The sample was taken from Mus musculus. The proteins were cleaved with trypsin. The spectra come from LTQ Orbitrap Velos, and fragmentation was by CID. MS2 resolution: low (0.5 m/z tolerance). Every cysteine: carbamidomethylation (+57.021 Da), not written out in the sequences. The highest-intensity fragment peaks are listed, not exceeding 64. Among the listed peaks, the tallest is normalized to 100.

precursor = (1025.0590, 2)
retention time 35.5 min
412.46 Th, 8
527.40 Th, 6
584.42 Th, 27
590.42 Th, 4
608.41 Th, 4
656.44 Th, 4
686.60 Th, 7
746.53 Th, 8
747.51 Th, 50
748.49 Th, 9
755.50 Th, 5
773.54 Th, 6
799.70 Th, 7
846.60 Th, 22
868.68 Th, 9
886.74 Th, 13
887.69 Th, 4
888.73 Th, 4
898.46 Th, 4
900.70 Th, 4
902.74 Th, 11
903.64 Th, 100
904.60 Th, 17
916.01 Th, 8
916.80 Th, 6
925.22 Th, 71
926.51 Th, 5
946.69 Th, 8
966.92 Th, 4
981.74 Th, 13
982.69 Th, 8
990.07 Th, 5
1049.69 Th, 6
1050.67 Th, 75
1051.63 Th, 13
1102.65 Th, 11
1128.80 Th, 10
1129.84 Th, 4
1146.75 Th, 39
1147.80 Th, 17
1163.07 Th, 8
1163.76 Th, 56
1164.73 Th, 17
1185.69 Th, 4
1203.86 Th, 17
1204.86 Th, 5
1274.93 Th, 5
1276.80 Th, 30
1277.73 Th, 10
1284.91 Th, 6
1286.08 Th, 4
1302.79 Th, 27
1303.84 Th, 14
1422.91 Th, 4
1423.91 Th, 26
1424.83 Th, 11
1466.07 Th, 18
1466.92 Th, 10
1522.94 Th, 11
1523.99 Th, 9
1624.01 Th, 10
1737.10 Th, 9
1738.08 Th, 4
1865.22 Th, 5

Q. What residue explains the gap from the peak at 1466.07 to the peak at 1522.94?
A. The separation is 56.87, consistent with glycine (G) at residue mass 57.02.

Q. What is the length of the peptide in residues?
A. Its length is 18 residues.

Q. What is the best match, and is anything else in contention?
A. {"VTPQSLFILFGVYGDVQR(+10)": "almost certain, 99%"}

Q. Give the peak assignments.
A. 412.46 -> y3, 527.40 -> y4, 584.42 -> y5, 608.41 -> b6-H2O, 747.51 -> y6, 748.49 -> y6 isotope, 755.50 -> b7-H2O, 773.54 -> b7, 846.60 -> y7, 868.68 -> b8-H2O, 886.74 -> b8, 887.69 -> b8 isotope, 903.64 -> y8, 904.60 -> y8 isotope, 925.22 -> y16^2+, 981.74 -> b9-H2O, 1050.67 -> y9, 1051.63 -> y9 isotope, 1128.80 -> b10-H2O, 1146.75 -> b10, 1147.80 -> b10 isotope, 1163.76 -> y10, 1164.73 -> y10 isotope, 1185.69 -> b11-H2O, 1203.86 -> b11, 1204.86 -> b11 isotope, 1274.93 -> a12, 1276.80 -> y11, 1277.73 -> y11 isotope, 1284.91 -> b12-H2O, 1286.08 -> b12-H2O isotope, 1302.79 -> b12, 1303.84 -> b12 isotope, 1423.91 -> y12, 1424.83 -> y12 isotope, 1466.07 -> b13, 1466.92 -> b13 isotope, 1522.94 -> b14, 1523.99 -> b14 isotope, 1624.01 -> y14, 1737.10 -> b16, 1738.08 -> b16 isotope, 1865.22 -> b17

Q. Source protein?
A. Polypyrimidine tract-binding protein 1 (Ptbp1, P17225), residues 373 to 390.

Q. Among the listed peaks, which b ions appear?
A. b7, b8, b10, b11, b12, b13, b14, b16 and b17.